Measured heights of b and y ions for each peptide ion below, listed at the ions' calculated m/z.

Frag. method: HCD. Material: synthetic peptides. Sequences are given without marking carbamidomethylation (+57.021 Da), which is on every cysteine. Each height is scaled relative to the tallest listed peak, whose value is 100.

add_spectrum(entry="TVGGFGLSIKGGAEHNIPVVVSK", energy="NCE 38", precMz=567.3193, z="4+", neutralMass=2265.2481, peak_list=[(147.113, 46, "y1"), (201.123, 70, "b2"), (234.145, 100, "y2"), (258.145, 16, "b3"), (314.705, 6, "y6^2"), (333.213, 51, "y3"), (432.282, 26, "y4"), (496.798, 12, "y9^2"), (519.256, 9, "b6"), (531.350, 4, "y5"), (537.801, 2, "b12^2"), (561.319, 6, "y10^2"), (602.348, 9, "y18^3"), (625.349, 4, "y12^2"), (628.403, 100, "y6"), (637.841, 3, "b14^2"), (645.355, 3, "b20^3"), (653.859, 16, "y13^2"), (670.377, 4, "y20^3"), (689.385, 10, "y21^3"), (706.370, 17, "b15^2"), (707.388, 3, "b22^3"), (717.907, 14, "y14^2"), (741.487, 14, "y7"), (774.449, 6, "y15^2"), (817.965, 18, "y16^2"), (855.530, 15, "y8"), (868.460, 4, "b18^2"), (903.018, 8, "y18^2"), (992.589, 6, "y9"), (1306.711, 6, "y13")])

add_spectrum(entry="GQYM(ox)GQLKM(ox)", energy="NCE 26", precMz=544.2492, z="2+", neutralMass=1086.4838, peak_list=[(166.053, 47, "y1"), (186.087, 86, "b2"), (294.148, 53, "y2"), (349.151, 26, "b3"), (370.177, 2, "y6^2"), (407.232, 24, "y3"), (451.709, 100, "y7^2"), (461.726, 2, "b8^2"), (496.186, 20, "b4"), (515.738, 7, "y8^2"), (553.208, 3, "b5"), (592.312, 54, "y5"), (681.266, 10, "b6"), (739.348, 38, "y6"), (794.350, 23, "b7"), (902.411, 78, "y7"), (922.445, 10, "b8")])

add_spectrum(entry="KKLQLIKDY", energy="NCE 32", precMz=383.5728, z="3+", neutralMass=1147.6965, peak_list=[(129.102, 100, "b2^2"), (182.081, 13, "y1"), (185.644, 1, "b3^2"), (257.197, 2, "b2"), (269.647, 1, "y4^2"), (297.108, 5, "y2"), (425.203, 35, "y3"), (498.340, 1, "b4"), (510.808, 3, "y8^2"), (538.287, 11, "y4"), (611.424, 1, "b5"), (651.371, 3, "y5"), (724.508, 2, "b6"), (779.430, 1, "y6"), (892.514, 1, "y7")])

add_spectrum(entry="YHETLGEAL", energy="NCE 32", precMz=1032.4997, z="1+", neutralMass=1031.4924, peak_list=[(203.139, 3, "y2"), (301.130, 100, "b2"), (430.172, 70, "b3"), (531.220, 38, "b4"), (603.335, 3, "y6"), (644.304, 23, "b5"), (701.325, 18, "b6"), (830.368, 29, "b7"), (869.436, 8, "y8"), (901.405, 19, "b8")])

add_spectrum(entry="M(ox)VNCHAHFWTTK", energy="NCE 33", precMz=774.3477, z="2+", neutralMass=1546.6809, peak_list=[(147.113, 57, "y1"), (247.111, 39, "b2"), (248.160, 94, "y2"), (349.208, 100, "y3"), (361.154, 21, "b3"), (433.673, 21, "b7^2"), (507.208, 14, "b8^2"), (514.259, 11, "y8^2"), (521.185, 8, "b4"), (535.287, 63, "y4"), (594.274, 21, "y9^2"), (600.247, 15, "b9^2"), (650.771, 10, "b10^2"), (651.296, 51, "y10^2"), (658.244, 16, "b5"), (682.356, 43, "y5"), (700.830, 24, "y11^2"), (729.281, 22, "b6"), (819.415, 44, "y6"), (866.340, 32, "b7"), (890.452, 38, "y7"), (1013.408, 23, "b8"), (1027.511, 31, "y8"), (1187.542, 19, "y9"), (1199.487, 14, "b9"), (1301.584, 30, "y10")])

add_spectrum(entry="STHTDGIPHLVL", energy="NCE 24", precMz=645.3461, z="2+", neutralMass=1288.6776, peak_list=[(132.102, 9, "y1"), (189.087, 2, "b2"), (231.170, 4, "y2"), (326.146, 8, "b3"), (344.254, 12, "y3"), (427.194, 4, "b4"), (473.723, 57, "b9^2"), (481.313, 1, "y4"), (530.265, 75, "b10^2"), (542.221, 4, "b5"), (551.306, 19, "y10^2"), (578.366, 22, "y5"), (579.799, 100, "b11^2"), (599.242, 2, "b6"), (601.830, 2, "y11^2"), (712.326, 19, "b7"), (748.472, 3, "y7"), (809.379, 2, "b8"), (863.499, 5, "y8"), (964.546, 7, "y9"), (1059.522, 3, "b10"), (1101.605, 2, "y10"), (1158.590, 2, "b11")])

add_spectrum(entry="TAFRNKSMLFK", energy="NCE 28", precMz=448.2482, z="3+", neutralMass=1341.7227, peak_list=[(147.113, 51, "y1"), (173.092, 88, "b2"), (294.181, 22, "y2"), (403.219, 9, "b7^2"), (407.265, 13, "y3"), (468.740, 2, "b8^2"), (476.262, 2, "b4"), (512.292, 5, "y8^2"), (538.306, 14, "y4"), (585.826, 100, "y9^2"), (590.305, 9, "b5"), (598.816, 4, "b10^2"), (621.345, 65, "y10^2"), (625.338, 18, "y5"), (718.399, 5, "b6"), (753.433, 2, "y6")])

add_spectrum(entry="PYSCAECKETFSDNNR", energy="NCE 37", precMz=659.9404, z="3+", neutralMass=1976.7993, peak_list=[(175.119, 18, "y1"), (261.123, 30, "b2"), (289.162, 6, "y2"), (348.155, 9, "b3"), (403.205, 76, "y3"), (508.186, 7, "b4"), (518.232, 16, "y4"), (555.762, 7, "y9^2"), (579.223, 6, "b5"), (605.264, 63, "y5"), (735.818, 7, "y12^2"), (752.332, 67, "y6"), (815.833, 6, "y13^2"), (853.380, 100, "y7"), (859.349, 25, "y14^2"), (940.881, 7, "y15^2"), (982.422, 82, "y8"), (1110.517, 33, "y9"), (1270.548, 32, "y10"), (1399.591, 15, "y11"), (1470.628, 8, "y12")])

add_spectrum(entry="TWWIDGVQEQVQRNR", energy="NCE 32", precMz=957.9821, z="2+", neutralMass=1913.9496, peak_list=[(175.119, 8, "y1"), (288.134, 11, "b2"), (474.214, 6, "b3"), (529.279, 2, "y8^2"), (607.323, 100, "y10^2"), (664.837, 2, "y11^2"), (721.379, 3, "y12^2"), (800.449, 3, "y6"), (814.419, 9, "y13^2"), (907.458, 2, "y14^2"), (1057.550, 3, "y8"), (1328.667, 3, "y11")])

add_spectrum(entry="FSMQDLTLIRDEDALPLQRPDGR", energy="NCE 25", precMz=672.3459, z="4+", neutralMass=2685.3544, peak_list=[(175.119, 2, "y1"), (232.140, 19, "y2"), (235.108, 42, "b2"), (366.148, 2, "b3"), (469.762, 3, "y8^2"), (494.207, 9, "b4"), (546.617, 16, "y14^3"), (561.823, 12, "y10^2"), (584.311, 14, "y15^3"), (600.321, 4, "y5"), (609.234, 5, "b5"), (619.336, 5, "y11^2"), (622.006, 17, "y16^3"), (655.689, 45, "y17^3"), (683.857, 4, "y12^2"), (693.383, 34, "y18^3"), (731.726, 93, "y19^3"), (741.371, 5, "y13^2"), (748.388, 6, "b19^3"), (774.412, 93, "y20^3"), (818.092, 100, "y21^3"), (819.081, 39, "b21^3"), (819.421, 13, "y14^2"), (847.103, 68, "y22^3")])

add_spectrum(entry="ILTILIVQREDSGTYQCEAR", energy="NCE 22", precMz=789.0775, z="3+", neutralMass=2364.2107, peak_list=[(227.175, 44, "b2"), (328.223, 28, "b3"), (441.307, 20, "b4"), (535.229, 10, "y4"), (554.391, 32, "b5"), (663.288, 14, "y5"), (667.475, 10, "b6"), (736.315, 26, "y12^2"), (800.344, 18, "y13^2"), (826.351, 19, "y6"), (849.879, 62, "y14^2"), (906.421, 84, "y15^2"), (962.963, 79, "y16^2"), (1019.505, 29, "y17^2"), (1070.029, 100, "y18^2"), (1126.571, 16, "y19^2")])

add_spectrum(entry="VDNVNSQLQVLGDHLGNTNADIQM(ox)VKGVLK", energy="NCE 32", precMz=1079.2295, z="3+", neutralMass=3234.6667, peak_list=[(147.113, 11, "y1"), (215.103, 26, "b2"), (260.197, 9, "y2"), (329.146, 100, "b3"), (416.287, 29, "y4"), (428.214, 24, "b4"), (542.257, 10, "b5"), (544.382, 19, "y5"), (629.289, 7, "b6"), (643.450, 5, "y6"), (666.371, 6, "y12^2"), (757.348, 7, "b7"), (790.486, 5, "y7"), (918.544, 7, "y8"), (927.499, 13, "y17^2"), (998.490, 5, "b9"), (1013.523, 17, "y19^2"), (1031.628, 9, "y9"), (1070.065, 24, "y20^2"), (1119.599, 13, "y21^2"), (1183.628, 5, "y22^2"), (1217.692, 8, "y11"), (1240.171, 17, "y23^2"), (1347.716, 15, "y25^2"), (1404.737, 18, "y26^2")])